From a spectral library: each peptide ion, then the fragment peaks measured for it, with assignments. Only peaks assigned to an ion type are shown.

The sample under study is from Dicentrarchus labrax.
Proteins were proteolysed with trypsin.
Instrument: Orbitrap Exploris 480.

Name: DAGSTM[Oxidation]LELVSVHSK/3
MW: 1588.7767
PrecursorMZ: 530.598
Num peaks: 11
129.10 19 y1-H2O
147.11 22 y1
159.08 100 a2
187.07 39 b2
234.15 9 y2
371.20 23 y3
557.30 37 y5
656.37 27 y6
769.46 28 y7
898.50 24 y8
1011.58 17 y9
Confidence: 99%